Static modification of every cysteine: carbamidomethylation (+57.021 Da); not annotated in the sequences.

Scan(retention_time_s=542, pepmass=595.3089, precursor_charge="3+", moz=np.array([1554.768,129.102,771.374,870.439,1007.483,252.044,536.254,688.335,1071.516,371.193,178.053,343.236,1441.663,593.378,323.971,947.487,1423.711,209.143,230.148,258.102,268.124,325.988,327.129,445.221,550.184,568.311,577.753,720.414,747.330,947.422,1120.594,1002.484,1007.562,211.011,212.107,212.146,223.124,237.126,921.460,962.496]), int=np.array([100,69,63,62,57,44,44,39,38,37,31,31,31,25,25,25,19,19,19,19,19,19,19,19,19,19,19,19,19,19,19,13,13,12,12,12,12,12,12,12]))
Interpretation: TKLEQLHVM(+15.99)QEQQR
P(correct): 90%
Modified residues: oxidation on M9
Elemental formula: C74H126N24O25S
Monoisotopic mass: 1782.9047 Da
Error: +0.1 ppm
Bonds covered: 4 of 13
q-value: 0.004
Protein: SCY1-like protein 2 (Scyl2, Q8CFE4)
Position in protein: 608-621
Taxon: Mus musculus
Neutral mass: 1782.905 Da
Residues whose order the peaks leave open: T1-K2, E4-L6, H7-M9, Q10-R14
Ion assignments: 688.335 y_5; 1071.516 y_8; 536.254 y_8(2+); 1441.663 y_11; 1554.768 y_12; 230.148 b_2; 343.236 b_3; 771.374 y_6-CH4SO; 870.439 y_7-CH4SO; 1120.594 y_9-CH4SO; 1423.711 y_11-H2O; 212.146 b_2-H2O; 371.193 internal LEQ

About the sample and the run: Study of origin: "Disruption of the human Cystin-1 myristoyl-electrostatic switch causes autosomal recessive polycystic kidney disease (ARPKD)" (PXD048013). The analysed material came from Mus musculus. Sample conditions: material: tandem affinity purification eluate from stable cell line lysate. Peptides were generated by digestion with trypsin. Spectra from TripleTOF 5600.